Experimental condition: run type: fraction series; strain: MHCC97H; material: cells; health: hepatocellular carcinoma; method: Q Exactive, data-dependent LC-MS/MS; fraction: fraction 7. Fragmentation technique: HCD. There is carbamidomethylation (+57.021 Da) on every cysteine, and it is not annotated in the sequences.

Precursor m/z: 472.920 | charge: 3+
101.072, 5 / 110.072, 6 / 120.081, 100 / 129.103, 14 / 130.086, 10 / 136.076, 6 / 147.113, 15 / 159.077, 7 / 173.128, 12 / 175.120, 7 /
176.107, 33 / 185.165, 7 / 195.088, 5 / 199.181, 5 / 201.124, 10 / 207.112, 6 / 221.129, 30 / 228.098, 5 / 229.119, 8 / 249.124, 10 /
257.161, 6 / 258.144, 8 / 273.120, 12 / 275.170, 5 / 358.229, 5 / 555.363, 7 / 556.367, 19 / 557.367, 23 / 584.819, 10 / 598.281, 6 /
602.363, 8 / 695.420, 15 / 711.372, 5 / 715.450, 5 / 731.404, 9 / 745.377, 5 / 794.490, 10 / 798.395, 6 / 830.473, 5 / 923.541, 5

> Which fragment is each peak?
147.113: y1 +K
275.170: y2 +Q
695.420: y6
794.490: y7 +V
584.819: y11^2+
249.124: b2 +FT
129.103: y1-H2O
130.086: y1-NH3
257.161: y2-H2O
258.144: y2-NH3
221.129: a2
159.077: int. TG
195.088: int. GH
201.124: int. EV-CO
229.119: int. EV
101.072: immonium Q
110.072: immonium H
120.081: immonium F

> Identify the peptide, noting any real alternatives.
FTGSTEVGHLIQK, probability 0.99

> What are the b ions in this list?
b2.

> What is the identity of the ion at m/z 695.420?
It is y6 at m/z 695.420: the last 6 residues (GHLIQK), charge 1+.

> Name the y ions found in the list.
y1, y2, y6, y7 and y11.

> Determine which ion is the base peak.
Assignment for m/z 120.081: immonium F, i.e. the immonium ion of phenylalanine.